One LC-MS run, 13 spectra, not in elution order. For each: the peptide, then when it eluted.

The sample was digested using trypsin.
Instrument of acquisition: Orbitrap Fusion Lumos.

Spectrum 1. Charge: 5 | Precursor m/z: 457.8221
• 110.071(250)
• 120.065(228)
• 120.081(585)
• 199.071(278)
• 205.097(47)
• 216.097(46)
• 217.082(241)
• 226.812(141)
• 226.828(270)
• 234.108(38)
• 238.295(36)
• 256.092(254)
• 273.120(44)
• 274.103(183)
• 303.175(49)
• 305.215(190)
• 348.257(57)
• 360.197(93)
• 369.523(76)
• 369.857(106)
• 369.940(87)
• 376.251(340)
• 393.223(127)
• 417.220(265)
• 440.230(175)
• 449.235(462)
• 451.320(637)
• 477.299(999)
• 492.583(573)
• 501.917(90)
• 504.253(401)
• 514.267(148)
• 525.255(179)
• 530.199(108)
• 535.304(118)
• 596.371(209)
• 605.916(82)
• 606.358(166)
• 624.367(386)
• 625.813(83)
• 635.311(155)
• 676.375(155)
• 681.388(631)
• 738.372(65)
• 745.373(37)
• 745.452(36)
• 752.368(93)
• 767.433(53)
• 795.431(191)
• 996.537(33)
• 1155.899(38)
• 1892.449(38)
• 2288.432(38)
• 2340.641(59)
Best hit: [TMTpro]-TEHYDRYPHMFSGGQR (0.99)
Interpreted peaks:
110.071,immonium H
120.081,immonium F
303.175,y2+
305.215,whole tag
360.197,y3+
369.523,b6+++
417.220,y4+
501.917,b9+++
504.253,y5+
535.304,b2+
635.311,b7++
752.368,b9++
tR = 42.8 min

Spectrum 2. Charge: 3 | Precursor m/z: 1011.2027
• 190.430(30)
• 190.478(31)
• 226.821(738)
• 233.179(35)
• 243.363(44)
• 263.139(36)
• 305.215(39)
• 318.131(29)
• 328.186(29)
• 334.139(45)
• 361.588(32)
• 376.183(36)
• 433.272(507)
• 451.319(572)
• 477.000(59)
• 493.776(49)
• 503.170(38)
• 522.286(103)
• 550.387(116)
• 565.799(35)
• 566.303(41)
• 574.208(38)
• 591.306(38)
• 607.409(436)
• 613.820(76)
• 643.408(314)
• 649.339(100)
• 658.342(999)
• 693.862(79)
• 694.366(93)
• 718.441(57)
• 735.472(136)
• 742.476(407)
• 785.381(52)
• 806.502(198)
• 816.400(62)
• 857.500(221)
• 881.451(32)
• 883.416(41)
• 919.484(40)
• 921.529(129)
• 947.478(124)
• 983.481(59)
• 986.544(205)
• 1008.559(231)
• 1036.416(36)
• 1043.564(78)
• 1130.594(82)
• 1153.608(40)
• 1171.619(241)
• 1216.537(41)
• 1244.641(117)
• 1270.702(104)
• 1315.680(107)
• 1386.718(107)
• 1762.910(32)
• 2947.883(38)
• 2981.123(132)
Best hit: [TMTpro]-QPIVDEGSNAAFDIVYSDAQGVK[TMTpro] (0.99)
Interpreted peaks:
263.139,internal VY
305.215,whole tag
328.186,internal IVD
334.139,internal AFD
376.183,internal FDI
433.272,b1+
451.319,y1+
550.387,y2+
607.409,y3+
643.408,b3+
718.441,y4-NH3+
735.472,y4+
742.476,b4+
806.502,y5+
857.500,b5+
921.529,y6+
986.544,b6+
1008.559,y7+
1043.564,b7+
1130.594,b8+
1153.608,y8-H2O+
1171.619,y8+
1244.641,b9+
1270.702,y9+
1315.680,b10+
1386.718,b11+
tR = 84.0 min

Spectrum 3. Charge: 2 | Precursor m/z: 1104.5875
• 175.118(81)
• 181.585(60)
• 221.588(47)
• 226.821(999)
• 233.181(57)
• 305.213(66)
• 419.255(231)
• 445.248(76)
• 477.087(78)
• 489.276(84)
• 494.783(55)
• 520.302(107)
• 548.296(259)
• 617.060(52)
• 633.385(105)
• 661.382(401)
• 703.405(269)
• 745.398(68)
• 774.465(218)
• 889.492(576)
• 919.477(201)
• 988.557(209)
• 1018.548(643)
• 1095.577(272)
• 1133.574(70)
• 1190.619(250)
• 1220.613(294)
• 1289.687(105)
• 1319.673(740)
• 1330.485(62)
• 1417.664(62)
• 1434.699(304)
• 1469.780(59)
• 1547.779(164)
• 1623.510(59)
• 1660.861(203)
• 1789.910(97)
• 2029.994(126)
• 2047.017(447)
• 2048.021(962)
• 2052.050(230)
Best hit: [TMTpro]-NELLDVSDVSETINSIR (0.99)
Interpreted peaks:
175.118,y1+
305.213,whole tag
419.255,b1+
489.276,y4+
520.302,a2+
548.296,b2+
633.385,a3+
661.382,b3+
703.405,y6+
774.465,b4+
889.492,b5+
919.477,y8+
988.557,b6+
1018.548,y9+
1095.577,precursor-H2O++
1133.574,y10+
1190.619,b8+
1220.613,y11+
1289.687,b9+
1319.673,y12+
1417.664,y13-NH3+
1434.699,y13+
1547.779,y14+
1660.861,y15+
1789.910,y16+
tR = 84.7 min

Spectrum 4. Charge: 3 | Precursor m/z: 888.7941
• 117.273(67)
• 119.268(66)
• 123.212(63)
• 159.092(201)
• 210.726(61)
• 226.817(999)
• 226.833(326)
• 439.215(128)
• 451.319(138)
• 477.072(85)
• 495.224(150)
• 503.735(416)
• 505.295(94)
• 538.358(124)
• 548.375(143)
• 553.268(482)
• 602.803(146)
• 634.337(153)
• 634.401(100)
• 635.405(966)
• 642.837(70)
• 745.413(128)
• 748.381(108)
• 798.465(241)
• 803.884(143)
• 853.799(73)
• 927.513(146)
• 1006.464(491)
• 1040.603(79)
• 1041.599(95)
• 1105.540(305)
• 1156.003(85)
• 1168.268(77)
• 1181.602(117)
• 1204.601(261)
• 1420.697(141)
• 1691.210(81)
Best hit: [TMTpro]-AEENEEVVFSWIEYPSK[TMTpro] (0.99)
Interpreted peaks:
159.092,immonium W
451.319,y1+
505.295,b2+
538.358,y2+
634.337,b3+
635.405,y3+
748.381,b4+
798.465,y4+
927.513,y5+
1006.464,b6+
1040.603,y6+
1041.599,y6+ M+1
1105.540,b7+
1204.601,b8+
1420.697,b10-H2O+
tR = 87.9 min

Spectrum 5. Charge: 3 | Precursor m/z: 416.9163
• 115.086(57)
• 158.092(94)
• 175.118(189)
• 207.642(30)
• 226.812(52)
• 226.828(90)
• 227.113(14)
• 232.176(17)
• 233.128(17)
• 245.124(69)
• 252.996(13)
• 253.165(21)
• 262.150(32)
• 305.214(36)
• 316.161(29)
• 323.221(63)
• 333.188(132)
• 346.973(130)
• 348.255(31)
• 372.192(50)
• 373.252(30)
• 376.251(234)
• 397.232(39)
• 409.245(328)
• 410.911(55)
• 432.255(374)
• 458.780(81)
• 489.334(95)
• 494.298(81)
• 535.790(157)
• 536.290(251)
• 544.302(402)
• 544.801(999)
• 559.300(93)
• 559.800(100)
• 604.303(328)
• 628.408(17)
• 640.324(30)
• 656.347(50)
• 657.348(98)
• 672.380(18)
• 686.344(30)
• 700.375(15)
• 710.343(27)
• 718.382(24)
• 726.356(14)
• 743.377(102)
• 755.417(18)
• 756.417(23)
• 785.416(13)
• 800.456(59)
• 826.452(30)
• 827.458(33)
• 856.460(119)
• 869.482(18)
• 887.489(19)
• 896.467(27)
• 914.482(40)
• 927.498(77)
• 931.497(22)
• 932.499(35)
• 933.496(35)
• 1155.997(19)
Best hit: [TMTpro]-ALRGDVASR (0.99)
Interpreted peaks:
158.092,y1-NH3+
175.118,y1+
245.124,y2-NH3+
262.150,y2+
305.214,whole tag
316.161,y3-NH3+
323.221,b3++
333.188,y3+
348.255,a1+
372.192,y7-NH3++
376.251,b1+
409.245,b5++
410.911,precursor-H2O+++
432.255,y4+
458.780,b6++
489.334,b2+
494.298,b7++
604.303,y6+
628.408,b3-NH3+
743.377,y7-NH3+
800.456,b5-NH3+
856.460,y8-NH3+
tR = 32.5 min

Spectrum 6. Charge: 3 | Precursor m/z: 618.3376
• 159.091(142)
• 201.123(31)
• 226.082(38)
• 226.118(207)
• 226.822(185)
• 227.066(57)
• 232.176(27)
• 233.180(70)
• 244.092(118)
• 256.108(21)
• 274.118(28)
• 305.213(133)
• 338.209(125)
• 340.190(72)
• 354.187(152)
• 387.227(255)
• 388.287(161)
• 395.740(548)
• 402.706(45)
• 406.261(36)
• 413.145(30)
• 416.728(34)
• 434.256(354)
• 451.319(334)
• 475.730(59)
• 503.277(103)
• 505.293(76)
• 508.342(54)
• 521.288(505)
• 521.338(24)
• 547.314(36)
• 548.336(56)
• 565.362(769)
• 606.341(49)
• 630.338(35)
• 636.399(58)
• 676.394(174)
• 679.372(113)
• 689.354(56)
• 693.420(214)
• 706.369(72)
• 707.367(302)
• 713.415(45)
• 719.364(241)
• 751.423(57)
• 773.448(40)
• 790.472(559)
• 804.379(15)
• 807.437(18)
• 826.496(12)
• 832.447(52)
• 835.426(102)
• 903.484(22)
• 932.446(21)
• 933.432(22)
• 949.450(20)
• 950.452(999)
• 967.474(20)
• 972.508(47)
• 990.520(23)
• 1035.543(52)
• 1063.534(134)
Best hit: [TMTpro]-ESWQDLPQNK[TMTpro] (0.99)
Interpreted peaks:
159.091,immonium W
226.118,internal PQ
244.092,internal QD
256.108,internal SW-H2O
274.118,internal SW
305.213,whole tag
387.227,y4-NH3++
395.740,y4++
406.261,a1+
434.256,b1+
451.319,y1+
503.277,b2-H2O+
521.288,b2+
548.336,y2-NH3+
565.362,y2+
676.394,y3-NH3+
679.372,a3+
689.354,b3-H2O+
693.420,y3+
707.367,b3+
773.448,y4-NH3+
790.472,y4+
835.426,b4+
932.446,b5-H2O+
933.432,b5-NH3+
950.452,b5+
1035.543,a6+
1063.534,b6+
tR = 58.4 min

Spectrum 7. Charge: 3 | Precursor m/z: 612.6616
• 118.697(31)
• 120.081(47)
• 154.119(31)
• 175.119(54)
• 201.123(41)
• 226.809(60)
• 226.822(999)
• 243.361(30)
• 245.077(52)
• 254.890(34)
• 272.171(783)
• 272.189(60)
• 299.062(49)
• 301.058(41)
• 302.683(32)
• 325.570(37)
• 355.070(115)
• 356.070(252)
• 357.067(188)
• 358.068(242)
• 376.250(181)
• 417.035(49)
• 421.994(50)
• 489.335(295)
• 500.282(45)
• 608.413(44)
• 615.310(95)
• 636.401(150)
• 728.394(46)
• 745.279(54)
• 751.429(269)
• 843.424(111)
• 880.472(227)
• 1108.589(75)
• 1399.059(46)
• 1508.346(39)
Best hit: [TMTpro]-AIFDELDIDIDPR (0.99)
Interpreted peaks:
120.081,immonium F
175.119,y1+
245.077,internal DE
272.171,y2+
376.250,b1+
489.335,b2+
500.282,y4+
608.413,a3+
615.310,y5+
636.401,b3+
728.394,y6+
751.429,b4+
843.424,y7+
880.472,b5+
1108.589,b7+
tR = 87.9 min

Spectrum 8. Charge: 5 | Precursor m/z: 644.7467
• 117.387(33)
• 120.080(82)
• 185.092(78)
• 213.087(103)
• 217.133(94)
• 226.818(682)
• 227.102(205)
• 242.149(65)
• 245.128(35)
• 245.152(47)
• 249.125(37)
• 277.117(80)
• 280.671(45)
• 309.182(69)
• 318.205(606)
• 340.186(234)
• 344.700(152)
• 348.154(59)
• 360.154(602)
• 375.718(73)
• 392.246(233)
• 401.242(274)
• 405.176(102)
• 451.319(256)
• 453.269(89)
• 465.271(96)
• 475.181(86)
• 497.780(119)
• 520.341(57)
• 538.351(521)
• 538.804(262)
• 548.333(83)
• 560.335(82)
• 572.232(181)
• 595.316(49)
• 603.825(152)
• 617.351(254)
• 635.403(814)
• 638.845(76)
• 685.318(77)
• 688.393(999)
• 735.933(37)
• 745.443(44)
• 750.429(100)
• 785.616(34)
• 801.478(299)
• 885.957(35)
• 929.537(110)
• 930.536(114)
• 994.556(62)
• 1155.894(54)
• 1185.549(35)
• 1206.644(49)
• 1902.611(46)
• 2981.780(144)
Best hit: [TMTpro]-SPAGAIQFEAVDAPEIIPDPFDPSK[TMTpro] (0.99)
Interpreted peaks:
120.080,immonium F
185.092,internal PS
213.087,internal PD
217.133,internal PF-CO
227.102,internal PE
242.149,internal IQ
245.128,internal PF
249.125,internal FE-CO
277.117,internal FE
318.205,y3++
340.186,internal PEI
348.154,internal FEA
360.154,internal DPF
375.718,y4++
392.246,b1+
405.176,internal QFE
451.319,y1+
453.269,internal PEII
475.181,internal DPFD
497.780,y6++
520.341,y2-H2O+
538.351,y2+
560.335,b3+
572.232,internal PDPFD
603.825,y8++
617.351,b4+
635.403,y3+
688.393,b5+
750.429,y4+
801.478,b6+
929.537,b7+
930.536,b7+ M+1
994.556,y6+
tR = 90.1 min

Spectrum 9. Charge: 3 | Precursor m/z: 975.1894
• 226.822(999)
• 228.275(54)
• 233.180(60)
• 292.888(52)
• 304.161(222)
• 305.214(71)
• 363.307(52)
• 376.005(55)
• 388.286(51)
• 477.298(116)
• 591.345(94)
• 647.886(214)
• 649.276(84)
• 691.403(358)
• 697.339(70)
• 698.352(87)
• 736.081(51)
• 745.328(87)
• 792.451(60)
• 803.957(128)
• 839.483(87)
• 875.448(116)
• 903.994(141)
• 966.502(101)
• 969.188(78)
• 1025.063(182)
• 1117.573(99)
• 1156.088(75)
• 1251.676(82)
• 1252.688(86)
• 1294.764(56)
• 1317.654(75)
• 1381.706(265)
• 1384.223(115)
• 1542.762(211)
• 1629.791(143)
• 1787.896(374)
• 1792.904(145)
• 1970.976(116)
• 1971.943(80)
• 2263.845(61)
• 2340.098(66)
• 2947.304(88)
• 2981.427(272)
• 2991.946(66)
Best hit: [TMTpro]-SEK[TMTpro]PMLSPQAELELLETDER (0.99)
Interpreted peaks:
304.161,y2+
305.214,whole tag
477.298,b3++
591.345,b5++
647.886,b6++
649.276,y5+
691.403,b7++
745.328,y6-NH3+
803.957,b9++
839.483,b10++
875.448,y7+
903.994,b11++
969.188,precursor-H2O+++
1025.063,b13++
1117.573,y9+
1294.764,b6+
1317.654,y11+
1542.762,y13+
1629.791,y14+
1970.976,y17+
tR = 82.1 min

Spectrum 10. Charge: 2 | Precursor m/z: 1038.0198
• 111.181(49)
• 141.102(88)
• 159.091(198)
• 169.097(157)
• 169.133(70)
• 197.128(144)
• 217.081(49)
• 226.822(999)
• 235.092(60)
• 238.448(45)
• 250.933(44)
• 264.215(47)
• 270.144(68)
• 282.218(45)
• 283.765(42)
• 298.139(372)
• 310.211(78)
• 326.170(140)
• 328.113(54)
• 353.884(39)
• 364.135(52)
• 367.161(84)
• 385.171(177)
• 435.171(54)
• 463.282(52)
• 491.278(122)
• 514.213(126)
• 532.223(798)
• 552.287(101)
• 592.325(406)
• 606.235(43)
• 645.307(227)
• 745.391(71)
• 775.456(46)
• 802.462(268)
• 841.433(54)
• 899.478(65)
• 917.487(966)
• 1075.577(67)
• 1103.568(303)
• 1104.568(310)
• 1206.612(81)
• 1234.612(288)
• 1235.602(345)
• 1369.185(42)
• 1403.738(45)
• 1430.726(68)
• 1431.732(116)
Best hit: [TMTpro]-GETPIDWMPVLPAESE (0.99)
Interpreted peaks:
141.102,internal PA-CO
159.091,immonium W
169.097,internal PA
169.133,internal PV-CO
197.128,internal PV
217.081,y2-H2O+
235.092,y2+
298.139,internal PAE
310.211,internal PVL
326.170,internal PID
364.135,y3+
385.171,internal PAES
435.171,y4+
463.282,a2+
491.278,b2+
514.213,y5-H2O+
532.223,y5+
592.325,b3+
645.307,y6+
802.462,b5+
841.433,y8+
899.478,b6-H2O+
917.487,b6+
1075.577,a7+
1103.568,b7+
1104.568,b7+ M+1
1206.612,a8+
1234.612,b8+
1430.726,b10+
1431.732,b10+ M+1
tR = 90.1 min

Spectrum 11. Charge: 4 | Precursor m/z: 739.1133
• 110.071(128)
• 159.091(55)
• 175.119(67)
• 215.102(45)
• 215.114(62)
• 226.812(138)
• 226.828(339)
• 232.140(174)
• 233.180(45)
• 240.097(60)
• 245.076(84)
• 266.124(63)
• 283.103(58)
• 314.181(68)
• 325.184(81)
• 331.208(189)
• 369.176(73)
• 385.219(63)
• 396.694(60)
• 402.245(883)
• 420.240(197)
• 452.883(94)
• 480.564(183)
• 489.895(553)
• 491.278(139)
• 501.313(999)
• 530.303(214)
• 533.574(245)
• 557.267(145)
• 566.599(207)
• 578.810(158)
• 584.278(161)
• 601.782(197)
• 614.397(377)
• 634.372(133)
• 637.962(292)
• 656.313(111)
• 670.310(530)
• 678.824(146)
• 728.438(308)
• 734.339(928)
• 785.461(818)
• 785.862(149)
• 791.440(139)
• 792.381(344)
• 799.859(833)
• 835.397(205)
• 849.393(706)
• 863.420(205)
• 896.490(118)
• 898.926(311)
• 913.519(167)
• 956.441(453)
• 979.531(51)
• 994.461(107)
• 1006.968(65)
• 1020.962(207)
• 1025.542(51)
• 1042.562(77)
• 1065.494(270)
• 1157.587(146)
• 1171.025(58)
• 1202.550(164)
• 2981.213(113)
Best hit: [TMTpro]-DAWDAMAHHQMVVDEQGNLVAVGR (0.99)
Interpreted peaks:
110.071,immonium H
159.091,immonium W
175.119,y1+
215.102,internal VD
215.114,y2-NH3+
232.140,y2+
245.076,internal DE
266.124,internal HQ
314.181,y3-NH3+
331.208,y3+
385.219,y4-NH3+
402.245,y4+
420.240,b1+
489.895,b10+++
491.278,b2+
501.313,y5+
533.574,b11+++
566.599,b12+++
601.782,b8++
614.397,y6+
637.962,b14+++
670.310,b9++
728.438,y7+
734.339,b10++
785.461,y8+
792.381,b4+
799.859,b11++
849.393,b12++
863.420,b5+
896.490,y9-NH3+
898.926,b13++
913.519,y9+
956.441,b14++
994.461,b6+
1020.962,b15++
1025.542,y10-NH3+
1042.562,y10+
1065.494,b7+
1157.587,y11+
1202.550,b8+
tR = 69.2 min

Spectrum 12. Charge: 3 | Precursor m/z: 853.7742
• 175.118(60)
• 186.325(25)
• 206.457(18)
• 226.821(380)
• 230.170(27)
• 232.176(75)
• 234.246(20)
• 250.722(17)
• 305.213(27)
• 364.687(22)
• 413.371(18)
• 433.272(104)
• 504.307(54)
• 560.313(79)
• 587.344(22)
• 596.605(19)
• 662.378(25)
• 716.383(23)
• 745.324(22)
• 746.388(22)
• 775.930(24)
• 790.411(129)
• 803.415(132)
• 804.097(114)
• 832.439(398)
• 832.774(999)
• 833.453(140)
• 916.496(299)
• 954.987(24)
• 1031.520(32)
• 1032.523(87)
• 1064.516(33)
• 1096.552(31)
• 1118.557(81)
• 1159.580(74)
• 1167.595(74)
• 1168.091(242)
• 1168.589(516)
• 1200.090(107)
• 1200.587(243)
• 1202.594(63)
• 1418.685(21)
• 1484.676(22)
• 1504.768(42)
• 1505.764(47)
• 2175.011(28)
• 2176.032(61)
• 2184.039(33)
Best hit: [TMTpro]-QAM[Oxidation]EDNK[TMTpro]SDIGWGSQIR (0.99)
Interpreted peaks:
175.118,y1+
305.213,whole tag
433.272,b1+
504.307,b2+
560.313,y5+
587.344,b3-CH4SO+
716.383,b4-CH4SO+
746.388,y6+
775.930,y11++
803.415,y7+
832.439,precursor-CH4SO+++
832.774,precursor-CH4SO+++ M+1
916.496,y8+
954.987,y14++
1031.520,y9+
1118.557,y10+
tR = 54.9 min

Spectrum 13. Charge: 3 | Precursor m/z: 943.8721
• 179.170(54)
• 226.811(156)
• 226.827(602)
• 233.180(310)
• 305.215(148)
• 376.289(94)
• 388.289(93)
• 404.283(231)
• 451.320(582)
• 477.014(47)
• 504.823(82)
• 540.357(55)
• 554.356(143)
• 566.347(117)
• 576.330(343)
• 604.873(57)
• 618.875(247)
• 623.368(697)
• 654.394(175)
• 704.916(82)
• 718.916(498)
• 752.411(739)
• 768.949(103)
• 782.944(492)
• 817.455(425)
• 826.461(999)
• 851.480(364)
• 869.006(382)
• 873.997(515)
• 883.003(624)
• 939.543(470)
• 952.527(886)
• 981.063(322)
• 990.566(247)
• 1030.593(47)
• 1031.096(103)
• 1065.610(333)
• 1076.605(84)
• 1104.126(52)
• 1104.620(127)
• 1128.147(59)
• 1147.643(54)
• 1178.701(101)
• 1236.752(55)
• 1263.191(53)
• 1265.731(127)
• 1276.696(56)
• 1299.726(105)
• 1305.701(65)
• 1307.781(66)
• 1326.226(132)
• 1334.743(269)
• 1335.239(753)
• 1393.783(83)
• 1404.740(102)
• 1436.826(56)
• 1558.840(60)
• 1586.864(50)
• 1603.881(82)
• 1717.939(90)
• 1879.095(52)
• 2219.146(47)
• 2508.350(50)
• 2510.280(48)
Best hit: [TMTpro]-VGDK[TMTpro]VEAEQSLITVEGDK[TMTpro] (0.99)
Interpreted peaks:
305.215,whole tag
376.289,a1+
404.283,b1+
451.320,y1+
504.823,b4++
554.356,b5++
566.347,y2+
576.330,b3+
618.875,b6++
623.368,y3+
654.394,b7++
718.916,b8++
752.411,y4+
782.944,b9++
817.455,b10-H2O++
826.461,b10++
851.480,y5+
873.997,b11-H2O++
883.003,b11++
939.543,b12++
952.527,y6+
981.063,b13-H2O++
1030.593,b14-H2O++
1031.096,b14-NH3++
1065.610,y7+
1104.126,b15++
1104.620,b15++ M+1
1178.701,y8+
1236.752,b6+
1265.731,y9+
1307.781,b7+
1393.783,y10+
1436.826,b8+
tR = 71.0 min